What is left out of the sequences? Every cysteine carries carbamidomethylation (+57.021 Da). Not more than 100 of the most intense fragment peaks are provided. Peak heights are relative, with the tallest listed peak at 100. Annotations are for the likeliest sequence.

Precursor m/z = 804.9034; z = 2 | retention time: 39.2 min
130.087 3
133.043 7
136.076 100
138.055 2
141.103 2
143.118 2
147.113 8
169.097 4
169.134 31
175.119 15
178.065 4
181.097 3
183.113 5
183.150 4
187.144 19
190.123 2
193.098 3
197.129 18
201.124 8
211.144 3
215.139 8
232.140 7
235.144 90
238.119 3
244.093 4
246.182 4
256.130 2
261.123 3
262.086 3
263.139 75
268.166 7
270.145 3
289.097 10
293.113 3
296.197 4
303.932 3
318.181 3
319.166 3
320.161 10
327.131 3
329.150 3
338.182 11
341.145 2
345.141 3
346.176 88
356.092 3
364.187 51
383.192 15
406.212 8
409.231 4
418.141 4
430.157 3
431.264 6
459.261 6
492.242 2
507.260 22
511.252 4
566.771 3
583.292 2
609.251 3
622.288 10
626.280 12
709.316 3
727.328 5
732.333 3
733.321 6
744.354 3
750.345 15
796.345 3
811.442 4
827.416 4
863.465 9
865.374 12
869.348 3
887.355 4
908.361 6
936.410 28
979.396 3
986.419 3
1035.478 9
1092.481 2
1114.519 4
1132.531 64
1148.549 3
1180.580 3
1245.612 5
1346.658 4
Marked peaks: 130.087 -> y1-NH3, 133.043 -> imm(C(cam)), 136.076 -> imm(Y), 147.113 -> y1, 169.134 -> int PV-CO, 183.113 -> int VT-H2O, 183.150 -> int LP-CO, 187.144 -> int TL-CO, 197.129 -> int PV, 201.124 -> int VT, 211.144 -> int LP, 215.139 -> int TL, 235.144 -> a2, 244.093 -> int DQ, 246.182 -> y2, 262.086 -> int TC, 263.139 -> b2, 268.166 -> int PVA, 327.131 -> int QDT-H2O, 345.141 -> int QDT, 346.176 -> b3-H2O, 364.187 -> b3, 383.192 -> int PVAD, 406.212 -> y3, 430.157 -> int ADQD, 459.261 -> b4-H2O, 507.260 -> y4, 511.252 -> int PVADQ, 566.771 -> y10^2, 622.288 -> y5, 626.280 -> int PVADQD, 732.333 -> y6-H2O, 733.321 -> y6-NH3, 750.345 -> y6, 865.374 -> y7, 936.410 -> y8, 1035.478 -> y9, 1114.519 -> y10-H2O, 1132.531 -> y10, 1245.612 -> y11, 1346.658 -> y12
Proposed sequence: YVTLPVADQDTCVK - almost certain
PTMs: only the fixed ones
Formula: C70H113N17O24S
Calculated monoisotopic mass: 1607.7865 Da
Precursor error: +3.6 ppm
Explained intensity: 81%
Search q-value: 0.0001
Protein match: Haptoglobin (LOC100067869, F6XWM5)
Observed mass: 1607.792 Da

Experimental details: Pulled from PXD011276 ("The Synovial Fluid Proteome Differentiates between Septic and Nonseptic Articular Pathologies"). The sample derives from Equus caballus. The sample: material: synovial fluid; health: healthy; collection: post mortem, abattoir; extract: ProteoMiner low-abundance protein enrichment, on-bead tryptic digest. The enzyme used for digestion was trypsin. Instrument of acquisition: Q Exactive.